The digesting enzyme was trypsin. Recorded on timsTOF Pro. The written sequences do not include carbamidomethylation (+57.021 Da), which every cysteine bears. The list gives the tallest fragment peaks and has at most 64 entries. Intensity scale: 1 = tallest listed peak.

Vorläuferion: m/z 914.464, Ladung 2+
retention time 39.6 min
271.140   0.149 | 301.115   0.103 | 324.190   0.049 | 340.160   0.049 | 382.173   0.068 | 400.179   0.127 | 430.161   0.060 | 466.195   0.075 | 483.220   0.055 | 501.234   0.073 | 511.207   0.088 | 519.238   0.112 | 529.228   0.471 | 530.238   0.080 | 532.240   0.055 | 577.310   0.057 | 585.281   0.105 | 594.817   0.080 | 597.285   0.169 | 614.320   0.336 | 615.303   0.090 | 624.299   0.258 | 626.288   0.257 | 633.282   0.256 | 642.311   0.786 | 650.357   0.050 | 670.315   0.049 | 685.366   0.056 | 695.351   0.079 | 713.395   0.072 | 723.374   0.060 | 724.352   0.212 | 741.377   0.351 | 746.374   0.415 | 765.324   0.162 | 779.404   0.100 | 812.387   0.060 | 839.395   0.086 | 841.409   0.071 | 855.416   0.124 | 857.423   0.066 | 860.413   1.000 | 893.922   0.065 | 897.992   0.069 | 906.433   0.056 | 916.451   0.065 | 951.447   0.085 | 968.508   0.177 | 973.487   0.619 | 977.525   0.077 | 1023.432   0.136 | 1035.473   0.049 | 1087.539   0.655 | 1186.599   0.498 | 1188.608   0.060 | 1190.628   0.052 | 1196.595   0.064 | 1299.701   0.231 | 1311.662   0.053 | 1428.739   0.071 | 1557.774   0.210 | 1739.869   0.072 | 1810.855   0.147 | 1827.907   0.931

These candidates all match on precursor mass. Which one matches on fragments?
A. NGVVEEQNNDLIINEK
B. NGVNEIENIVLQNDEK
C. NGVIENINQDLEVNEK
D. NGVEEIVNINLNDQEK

Answer: D

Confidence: 0.99
Explained peaks: y4 = 519.238, y5 = 633.282, y6 = 746.374, y7 = 860.413, y8 = 973.487, y9 = 1087.539, y10 = 1186.599, y11 = 1299.701, y11(2+) = 650.357, y12 = 1428.739, y13 = 1557.774, y13(2+) = 779.404, y15(2+) = 857.423, b3 = 271.140, b4 = 400.179, b5 = 529.228, b6 = 642.311, b7 = 741.377, b8 = 855.416, b9 = 968.508, y4-18 = 501.234, b4-18 = 382.173, b5-18 = 511.207, b6-18 = 624.299, b7-18 = 723.374, b7-17 = 724.352, precursor = 1827.907